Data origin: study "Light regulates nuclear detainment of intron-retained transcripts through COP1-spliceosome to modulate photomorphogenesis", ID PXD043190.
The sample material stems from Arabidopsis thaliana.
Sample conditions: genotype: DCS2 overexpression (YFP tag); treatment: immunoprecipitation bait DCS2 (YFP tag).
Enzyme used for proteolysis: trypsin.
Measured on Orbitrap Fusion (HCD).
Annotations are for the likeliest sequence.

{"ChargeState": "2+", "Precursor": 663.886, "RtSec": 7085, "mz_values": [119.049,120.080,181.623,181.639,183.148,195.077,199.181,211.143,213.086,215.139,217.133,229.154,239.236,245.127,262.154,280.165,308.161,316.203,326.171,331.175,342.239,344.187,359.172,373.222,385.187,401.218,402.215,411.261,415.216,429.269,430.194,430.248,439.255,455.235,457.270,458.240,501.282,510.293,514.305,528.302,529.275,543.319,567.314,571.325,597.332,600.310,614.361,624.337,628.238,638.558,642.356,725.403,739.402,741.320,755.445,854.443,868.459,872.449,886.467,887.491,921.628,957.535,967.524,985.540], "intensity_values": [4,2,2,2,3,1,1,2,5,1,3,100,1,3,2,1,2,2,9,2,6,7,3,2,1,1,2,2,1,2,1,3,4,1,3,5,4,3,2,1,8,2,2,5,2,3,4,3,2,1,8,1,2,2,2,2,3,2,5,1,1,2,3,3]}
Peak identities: y2 (229.154) | y3 (342.239) | b3 (344.187) | b4 (457.270) | b5 (528.302) | b7 (642.356) | b8 (739.402) | b9 (886.467) | b10 (985.540) | y2-H2O (211.143) | b2-H2O (213.086) | b3-H2O (326.171) | b4-H2O (439.255) | b5-H2O (510.293) | b6-H2O (567.314) | b7-H2O (624.337) | b9-H2O (868.459) | b10-H2O (967.524) | int(TL) (215.139) | int(GGPF) (359.172) | int(GPFV) (401.218) | Imm-F (120.080)
Suggested sequence: ETLIAGGPFVLPL, 99%
Intensity explained: 65%
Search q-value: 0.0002
Observed mass: 1325.757 Da
Cleavage: one end was not made by the enzyme
Order taken from the database: E1-L3, P12-L13